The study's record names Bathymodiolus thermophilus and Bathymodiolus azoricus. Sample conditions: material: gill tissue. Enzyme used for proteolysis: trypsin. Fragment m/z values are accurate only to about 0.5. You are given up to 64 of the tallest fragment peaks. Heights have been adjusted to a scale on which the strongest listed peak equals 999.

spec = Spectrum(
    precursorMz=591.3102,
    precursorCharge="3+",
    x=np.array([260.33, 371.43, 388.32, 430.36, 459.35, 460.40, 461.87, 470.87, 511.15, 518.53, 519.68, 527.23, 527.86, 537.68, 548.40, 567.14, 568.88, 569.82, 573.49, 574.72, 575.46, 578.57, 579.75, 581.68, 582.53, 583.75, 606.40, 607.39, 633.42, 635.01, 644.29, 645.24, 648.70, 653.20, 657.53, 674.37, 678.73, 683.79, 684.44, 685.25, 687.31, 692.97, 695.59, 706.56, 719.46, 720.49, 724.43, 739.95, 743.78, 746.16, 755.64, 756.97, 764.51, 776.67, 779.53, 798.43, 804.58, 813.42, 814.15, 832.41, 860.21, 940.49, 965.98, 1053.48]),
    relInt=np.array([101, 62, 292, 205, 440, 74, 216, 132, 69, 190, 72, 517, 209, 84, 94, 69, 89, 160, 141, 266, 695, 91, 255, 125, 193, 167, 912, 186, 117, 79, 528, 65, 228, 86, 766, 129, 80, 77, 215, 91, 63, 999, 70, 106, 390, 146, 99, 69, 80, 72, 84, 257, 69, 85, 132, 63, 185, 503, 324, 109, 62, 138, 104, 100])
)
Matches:
* HANMQAASELLFAQLK, very strong, 99%
Elemental formula: C78H126N22O23S; Calculated mass: 1770.9087 Da; Mass error: +0.0 ppm; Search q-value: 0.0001; Residues whose order the peaks leave open: H1-A6, S8-E9
Peaks accounted for: 260.33 [y2], 388.32 [y3], 459.35 [y4], 460.40 [y4 isotope], 461.87 [b9-H2O^2+], 470.87 [b9^2+], 527.23 [b10^2+], 606.40 [y5], 607.39 [y5 isotope], 653.20 [b6], 657.53 [b12^2+], 683.79 [b13-H2O^2+], 692.97 [b13^2+], 719.46 [y6], 720.49 [y6 isotope], 724.43 [b7], 756.97 [b14^2+], 804.58 [b15-H2O^2+], 813.42 [b15^2+], 940.49 [b9], 1053.48 [b10]